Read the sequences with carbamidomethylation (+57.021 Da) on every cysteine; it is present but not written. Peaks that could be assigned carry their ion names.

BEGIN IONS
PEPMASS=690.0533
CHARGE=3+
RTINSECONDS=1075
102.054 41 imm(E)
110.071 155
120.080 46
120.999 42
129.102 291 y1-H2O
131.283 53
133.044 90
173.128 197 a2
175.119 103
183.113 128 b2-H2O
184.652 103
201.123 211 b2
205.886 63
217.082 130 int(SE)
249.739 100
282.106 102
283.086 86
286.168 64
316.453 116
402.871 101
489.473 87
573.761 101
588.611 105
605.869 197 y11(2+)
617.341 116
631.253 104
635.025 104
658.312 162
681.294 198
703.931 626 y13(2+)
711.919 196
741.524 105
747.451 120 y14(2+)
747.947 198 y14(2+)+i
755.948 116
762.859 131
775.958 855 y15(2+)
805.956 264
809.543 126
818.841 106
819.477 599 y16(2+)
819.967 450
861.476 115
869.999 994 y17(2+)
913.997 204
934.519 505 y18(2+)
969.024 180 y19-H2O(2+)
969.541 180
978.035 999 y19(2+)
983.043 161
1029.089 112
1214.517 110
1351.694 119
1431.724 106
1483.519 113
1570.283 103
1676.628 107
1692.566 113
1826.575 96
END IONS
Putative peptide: ISETSGSPVSTGRPKPLARK
Confidence: 90%
Modified residues: none
Precursor mass error: -2.7 ppm
Intensity explained: 54%
Neutral mass: 2067.138 Da
Order not fixed by the main ion series: P8-V9, S10-K20

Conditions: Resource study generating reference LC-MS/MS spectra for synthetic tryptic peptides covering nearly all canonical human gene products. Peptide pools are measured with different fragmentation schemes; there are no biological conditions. Experimental condition: run type: standard. Acquired with HCD fragmentation. Source: synthetic peptides.